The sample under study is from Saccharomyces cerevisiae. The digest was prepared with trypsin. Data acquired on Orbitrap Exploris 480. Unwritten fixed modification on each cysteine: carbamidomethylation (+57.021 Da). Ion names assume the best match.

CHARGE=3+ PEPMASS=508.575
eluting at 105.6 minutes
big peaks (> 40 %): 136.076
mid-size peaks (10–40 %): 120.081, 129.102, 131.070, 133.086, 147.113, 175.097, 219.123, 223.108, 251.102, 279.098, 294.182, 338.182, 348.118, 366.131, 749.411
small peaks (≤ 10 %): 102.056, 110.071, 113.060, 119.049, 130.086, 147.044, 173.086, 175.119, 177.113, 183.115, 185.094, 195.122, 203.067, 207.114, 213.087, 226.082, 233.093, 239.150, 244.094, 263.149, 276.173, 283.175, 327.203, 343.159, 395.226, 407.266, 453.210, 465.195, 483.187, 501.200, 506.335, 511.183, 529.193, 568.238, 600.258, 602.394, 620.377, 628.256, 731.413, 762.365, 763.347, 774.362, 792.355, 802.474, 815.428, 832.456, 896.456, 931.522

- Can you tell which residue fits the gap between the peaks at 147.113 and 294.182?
  Measured gap 147.069 versus residue mass 147.068: a match to phenylalanine (F).

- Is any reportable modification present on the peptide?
  Yes: oxidation on M6.

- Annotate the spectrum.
  147.113  y1 +K
294.182  y2 +F
407.266  y3 +L
506.335  y4 +V
620.377  y5 +N
896.456  y7 +M[Oxidation]E
279.098  b2 +YD
366.131  b3 +S
529.193  b4 +Y
628.256  b5 +V
129.102  y1-H2O
130.086  y1-NH3
276.173  y2-H2O
731.413  y6-H2O
832.456  y7-CH4SO
931.522  y8-CH4SO
348.118  b3-H2O
511.183  b4-H2O
251.102  a2
501.200  a4
203.067  int DS
226.082  int EN-H2O
244.094  int EN
327.203  int NVL
343.159  int ENV
465.195  int DSYV
102.056  Imm-E
120.081  Imm-F
136.076  Imm-Y

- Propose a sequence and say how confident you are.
  YDSYVM[Oxidation]ENVLFK
Reliability: 99%
Next best: nothing close

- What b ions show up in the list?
  b2, b3, b4 and b5.

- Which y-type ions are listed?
  y1, y2, y3, y4, y5 and y7.

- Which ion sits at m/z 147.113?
  The identity of the m/z 147.113 peak is y1: the last residue (K), charge 1+.